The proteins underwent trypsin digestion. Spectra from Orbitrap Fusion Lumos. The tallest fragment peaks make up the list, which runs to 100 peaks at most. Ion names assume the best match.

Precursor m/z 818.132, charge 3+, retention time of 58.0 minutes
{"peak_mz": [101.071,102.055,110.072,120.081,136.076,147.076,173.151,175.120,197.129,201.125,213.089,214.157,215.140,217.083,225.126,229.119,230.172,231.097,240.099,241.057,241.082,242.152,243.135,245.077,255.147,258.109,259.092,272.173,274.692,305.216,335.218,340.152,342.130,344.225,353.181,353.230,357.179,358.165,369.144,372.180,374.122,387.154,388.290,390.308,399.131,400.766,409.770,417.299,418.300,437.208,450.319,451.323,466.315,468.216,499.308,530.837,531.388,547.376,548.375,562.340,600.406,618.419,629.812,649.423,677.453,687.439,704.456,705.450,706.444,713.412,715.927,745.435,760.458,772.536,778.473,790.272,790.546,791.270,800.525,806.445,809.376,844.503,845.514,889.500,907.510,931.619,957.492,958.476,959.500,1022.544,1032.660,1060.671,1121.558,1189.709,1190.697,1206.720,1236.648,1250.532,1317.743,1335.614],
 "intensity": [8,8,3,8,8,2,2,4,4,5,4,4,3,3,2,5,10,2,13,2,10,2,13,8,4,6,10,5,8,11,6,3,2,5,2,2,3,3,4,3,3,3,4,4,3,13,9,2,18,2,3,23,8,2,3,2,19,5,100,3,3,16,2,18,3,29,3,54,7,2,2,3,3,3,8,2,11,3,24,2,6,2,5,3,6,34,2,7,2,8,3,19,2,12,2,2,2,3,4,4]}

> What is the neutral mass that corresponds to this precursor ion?
Result 2451.374 Da; calc: (m/z − 1.00728) × 3.

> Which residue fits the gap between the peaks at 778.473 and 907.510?
Spacing 129.037 -> glutamate (E), residue mass 129.043.

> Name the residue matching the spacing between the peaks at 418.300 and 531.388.
The two peaks differ by 113.088; this matches leucine or isoleucine (L/I), residue mass 113.084.

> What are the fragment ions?
451.323 -> y1; 548.375 -> y2; 274.692 -> y2²⁺; 649.423 -> y3; 778.473 -> y4; 907.510 -> y5; 1022.544 -> y6; 418.300 -> b1; 531.388 -> b2; 618.419 -> b3; 705.450 -> b4; 931.619 -> b6; 1060.671 -> b7; 1189.709 -> b8; 760.458 -> y4-H2O; 889.500 -> y5-H2O; 600.406 -> b3-H2O; 687.439 -> b4-H2O; 800.525 -> b5-H2O; 390.308 -> a1; 677.453 -> a4; 201.125 -> int. LS; 213.089 -> int. ET-H2O; 214.157 -> int. QL-CO; 215.140 -> int. LE-CO; 217.083 -> int. DE-CO; 225.126 -> int. LE-H2O; 229.119 -> int. LD; 231.097 -> int. ET; 240.099 -> int. EQ-H2O; 241.082 -> int. EE-H2O; 242.152 -> int. QL; 243.135 -> int. LE; 245.077 -> int. DE; 258.109 -> int. EQ; 259.092 -> int. EE; 340.152 -> int. LDE-H2O; 357.179 -> int. QLD; 358.165 -> int. LDE; 369.144 -> int. EEQ-H2O; 372.180 -> int. LEE; 374.122 -> int. DEE; 387.154 -> int. EEQ; 101.071 -> Imm-Q; 102.055 -> Imm-E; 305.216 -> cleaved tag

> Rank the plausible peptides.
{"[TMTpro]-LLSSILEEQLDEETPK[TMTpro]": 0.99}

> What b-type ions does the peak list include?
b1, b2, b3, b4, b6, b7 and b8.

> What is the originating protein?
Sacsin (Sacs, Q9JLC8), residues 3975 to 3990.

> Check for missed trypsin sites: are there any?
Zero missed sites.

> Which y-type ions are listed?
y1, y2, y3, y4, y5 and y6.